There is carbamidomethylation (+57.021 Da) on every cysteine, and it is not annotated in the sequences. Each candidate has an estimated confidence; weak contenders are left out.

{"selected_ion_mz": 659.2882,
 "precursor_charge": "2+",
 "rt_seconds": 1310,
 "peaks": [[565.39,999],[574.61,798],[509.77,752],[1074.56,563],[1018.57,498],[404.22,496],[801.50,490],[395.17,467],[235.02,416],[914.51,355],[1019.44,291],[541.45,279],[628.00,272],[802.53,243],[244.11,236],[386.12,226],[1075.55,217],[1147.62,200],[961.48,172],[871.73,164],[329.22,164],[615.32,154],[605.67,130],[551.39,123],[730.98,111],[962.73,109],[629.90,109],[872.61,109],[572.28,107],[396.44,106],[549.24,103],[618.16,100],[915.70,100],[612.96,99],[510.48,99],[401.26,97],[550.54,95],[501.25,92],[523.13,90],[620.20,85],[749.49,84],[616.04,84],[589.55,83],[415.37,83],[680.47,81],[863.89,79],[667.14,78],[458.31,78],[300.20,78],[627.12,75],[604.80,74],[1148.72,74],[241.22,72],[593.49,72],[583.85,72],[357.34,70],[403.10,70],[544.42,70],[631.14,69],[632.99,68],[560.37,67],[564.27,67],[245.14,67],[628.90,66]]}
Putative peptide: GLEGCYPHCPK (0.99)
Molecular formula: C56H84N16O17S2 | Mass error: -1.8 ppm | Matched intensity: 59% | Cleavages seen: 8 of 10 | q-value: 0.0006 | From protein: VWFD domain-containing protein (MUC5ACL, A0A8V0ZTK4) | Position in protein: 1152-1162 | Neutral mass: 1316.562 Da | Stretches of unproven order: G1-L2, P10-K11
Fragment matches: 565.39 (y9-H2O++), 574.61 (y9++), 509.77 (y8++), 1074.56 (b9), 1018.57 (y8), 404.22 (y3), 801.50 (y6), 914.51 (b8), 1019.44 (y8 isotope), 541.45 (y4), 802.53 (y6 isotope), 1075.55 (b9 isotope), 1147.62 (y9), 961.48 (y7), 329.22 (a4), 915.70 (b8 isotope), 401.26 (y6++), 749.49 (a7), 680.47 (b6), 300.20 (b3), 1148.72 (y9 isotope), 357.34 (b4)

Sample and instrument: The specimen is from Gallus gallus. Experimental condition: strain: Lohmann Tradition laying hens; material: egg vitelline membrane; time: 28 days storage; treatment: storage at 20 °C. Protease: trypsin. The instrument in this experiment was LTQ Orbitrap Velos. MS2 resolution: low (0.5 m/z tolerance).